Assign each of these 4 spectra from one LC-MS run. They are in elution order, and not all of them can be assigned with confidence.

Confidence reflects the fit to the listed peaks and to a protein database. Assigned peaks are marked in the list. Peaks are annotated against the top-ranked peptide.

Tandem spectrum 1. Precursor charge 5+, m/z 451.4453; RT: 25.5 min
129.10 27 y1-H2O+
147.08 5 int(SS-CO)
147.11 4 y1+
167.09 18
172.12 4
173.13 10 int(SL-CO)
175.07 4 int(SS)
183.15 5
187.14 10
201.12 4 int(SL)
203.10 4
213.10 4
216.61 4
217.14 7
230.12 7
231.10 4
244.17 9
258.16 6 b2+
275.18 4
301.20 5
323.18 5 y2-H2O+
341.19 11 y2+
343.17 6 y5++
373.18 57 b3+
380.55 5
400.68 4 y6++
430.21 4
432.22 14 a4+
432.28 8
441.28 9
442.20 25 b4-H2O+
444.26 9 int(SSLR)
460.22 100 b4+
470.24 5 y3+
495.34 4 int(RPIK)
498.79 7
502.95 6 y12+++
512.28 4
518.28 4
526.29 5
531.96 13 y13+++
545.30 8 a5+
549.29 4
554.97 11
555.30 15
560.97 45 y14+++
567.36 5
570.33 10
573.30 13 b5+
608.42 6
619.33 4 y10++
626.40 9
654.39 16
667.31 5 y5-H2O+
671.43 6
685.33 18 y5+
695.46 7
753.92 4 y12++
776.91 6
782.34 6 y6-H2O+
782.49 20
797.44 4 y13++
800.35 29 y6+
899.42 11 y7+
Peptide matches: {"RTDSLSSLRPIKVDSQEH(cam)K": "75%"}

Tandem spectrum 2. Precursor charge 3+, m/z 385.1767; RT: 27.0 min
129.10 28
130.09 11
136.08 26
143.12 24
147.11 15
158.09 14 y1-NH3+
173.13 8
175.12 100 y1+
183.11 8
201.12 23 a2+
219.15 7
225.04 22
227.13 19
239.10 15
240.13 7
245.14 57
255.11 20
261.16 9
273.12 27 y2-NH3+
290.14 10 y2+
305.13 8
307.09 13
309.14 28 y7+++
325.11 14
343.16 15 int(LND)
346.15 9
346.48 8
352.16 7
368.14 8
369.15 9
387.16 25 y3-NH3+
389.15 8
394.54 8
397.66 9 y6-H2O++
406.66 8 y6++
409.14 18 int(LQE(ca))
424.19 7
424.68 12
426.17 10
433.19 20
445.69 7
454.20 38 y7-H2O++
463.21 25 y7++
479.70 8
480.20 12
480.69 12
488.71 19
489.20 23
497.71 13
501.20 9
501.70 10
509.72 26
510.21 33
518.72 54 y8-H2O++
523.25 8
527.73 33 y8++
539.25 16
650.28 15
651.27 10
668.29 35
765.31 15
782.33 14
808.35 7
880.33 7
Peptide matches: {"VELQELNDR + a calcium ion in place of two protons (+37.947 Da) (site open)": "90%"}

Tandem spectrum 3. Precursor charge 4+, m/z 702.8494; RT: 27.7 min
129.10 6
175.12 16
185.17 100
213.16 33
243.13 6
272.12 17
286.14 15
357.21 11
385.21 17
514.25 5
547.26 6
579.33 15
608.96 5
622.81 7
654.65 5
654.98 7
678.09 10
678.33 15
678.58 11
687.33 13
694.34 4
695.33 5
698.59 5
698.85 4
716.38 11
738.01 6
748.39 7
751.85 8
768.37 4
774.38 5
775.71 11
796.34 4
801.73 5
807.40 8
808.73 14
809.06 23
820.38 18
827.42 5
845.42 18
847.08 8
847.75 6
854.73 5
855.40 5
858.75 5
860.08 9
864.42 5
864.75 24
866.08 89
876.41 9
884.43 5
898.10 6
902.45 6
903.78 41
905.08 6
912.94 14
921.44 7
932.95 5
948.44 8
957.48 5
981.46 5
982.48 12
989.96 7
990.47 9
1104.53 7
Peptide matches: unassigned

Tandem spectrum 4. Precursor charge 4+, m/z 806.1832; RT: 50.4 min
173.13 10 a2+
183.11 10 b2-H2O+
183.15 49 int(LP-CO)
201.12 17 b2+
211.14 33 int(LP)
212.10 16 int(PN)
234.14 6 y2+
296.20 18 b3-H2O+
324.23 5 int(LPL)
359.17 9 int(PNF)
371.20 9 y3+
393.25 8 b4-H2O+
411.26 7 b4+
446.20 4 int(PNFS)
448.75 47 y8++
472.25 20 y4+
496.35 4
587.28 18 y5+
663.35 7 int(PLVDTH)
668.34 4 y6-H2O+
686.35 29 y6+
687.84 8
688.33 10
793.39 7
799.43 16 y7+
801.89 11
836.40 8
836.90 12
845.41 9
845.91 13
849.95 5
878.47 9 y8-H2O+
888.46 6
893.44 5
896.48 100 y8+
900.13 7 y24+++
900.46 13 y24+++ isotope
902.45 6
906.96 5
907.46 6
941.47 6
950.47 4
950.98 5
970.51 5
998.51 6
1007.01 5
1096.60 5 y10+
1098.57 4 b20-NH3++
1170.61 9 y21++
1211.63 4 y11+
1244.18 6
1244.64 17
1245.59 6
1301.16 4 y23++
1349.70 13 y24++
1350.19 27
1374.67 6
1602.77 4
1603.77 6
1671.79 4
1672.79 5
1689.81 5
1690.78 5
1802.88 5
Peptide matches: {"ISLPLPNFSSLNLRETN(deam)LDSLPLVDTHSK": "45%", "ISLPLPNFSSLN(deam)LRETNLDSLPLVDTHSK": "35%", "ISLPLPN(deam)FSSLNLRETNLDSLPLVDTHSK": "5%"}
Same sequence; the site is what is uncertain.

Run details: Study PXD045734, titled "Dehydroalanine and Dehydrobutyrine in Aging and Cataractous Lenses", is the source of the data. Sample source (organism): Homo sapiens. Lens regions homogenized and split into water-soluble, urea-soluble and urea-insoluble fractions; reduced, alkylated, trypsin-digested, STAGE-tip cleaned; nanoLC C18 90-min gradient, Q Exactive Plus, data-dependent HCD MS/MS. Sample conditions: material: lens fiber cells; extract: urea-insoluble fraction. Enzymatic digestion was performed using trypsin. The data were collected using HCD fragmentation.